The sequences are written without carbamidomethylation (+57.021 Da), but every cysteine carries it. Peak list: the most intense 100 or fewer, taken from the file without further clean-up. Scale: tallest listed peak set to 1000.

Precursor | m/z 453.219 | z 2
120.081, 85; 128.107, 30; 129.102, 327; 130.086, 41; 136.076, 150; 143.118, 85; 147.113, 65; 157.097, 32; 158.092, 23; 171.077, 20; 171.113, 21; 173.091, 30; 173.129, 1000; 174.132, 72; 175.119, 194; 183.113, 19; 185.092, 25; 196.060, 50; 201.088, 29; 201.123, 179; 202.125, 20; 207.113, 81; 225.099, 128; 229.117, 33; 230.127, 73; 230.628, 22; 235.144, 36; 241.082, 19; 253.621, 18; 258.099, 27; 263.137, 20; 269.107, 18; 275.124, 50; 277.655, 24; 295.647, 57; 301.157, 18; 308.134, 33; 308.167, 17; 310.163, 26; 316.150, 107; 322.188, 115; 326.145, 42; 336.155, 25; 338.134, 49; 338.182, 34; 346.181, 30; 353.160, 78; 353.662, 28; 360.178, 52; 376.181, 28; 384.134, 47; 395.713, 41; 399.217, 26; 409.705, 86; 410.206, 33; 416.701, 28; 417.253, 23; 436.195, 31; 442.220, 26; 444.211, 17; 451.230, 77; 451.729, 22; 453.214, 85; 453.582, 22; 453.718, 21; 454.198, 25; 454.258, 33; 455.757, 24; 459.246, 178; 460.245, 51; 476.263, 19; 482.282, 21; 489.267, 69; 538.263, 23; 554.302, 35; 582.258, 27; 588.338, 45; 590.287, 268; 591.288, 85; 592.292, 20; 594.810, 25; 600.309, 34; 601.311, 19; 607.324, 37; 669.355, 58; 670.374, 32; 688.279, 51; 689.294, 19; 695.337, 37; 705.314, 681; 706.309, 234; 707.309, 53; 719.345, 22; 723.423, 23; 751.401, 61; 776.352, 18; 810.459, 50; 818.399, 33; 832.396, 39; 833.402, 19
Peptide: SLDMHFR
Confidence: very high
Lower-ranked matches: none found
Mods: none; Elemental formula: C39H60N12O11S; Calculated mass: 904.4225 Da; Matched intensity: 52%; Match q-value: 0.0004; From protein: Phospholipid transfer protein (pltp, A0A8P4GRQ5); Position in protein: 239-245; Species: Dicentrarchus labrax
Matched peaks:
173.13	a2
705.31	y5
590.29	y4
175.12	y1
201.12	b2
459.25	y3
322.19	y2
316.15	b3
409.71	y6^2+
591.29	y4 isotope
120.08	Imm-F
353.16	y5^2+
174.13	a2 isotope
295.65	y4^2+
460.25	y3 isotope
384.13	int DMH
818.40	y6
229.12	int LD
410.21	y6^2+ isotope
353.66	y5^2+ isotope
442.22	y3-NH3
158.09	y1-NH3
592.29	y4 2nd isotope
202.13	b2 isotope
183.11	b2-H2O
269.11	int MH
444.21	precursor-H2O^2+

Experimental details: The analysed material came from Dicentrarchus labrax. Experimental condition: material: blood serum. The sample was digested using trypsin. MS used: Orbitrap Exploris 480.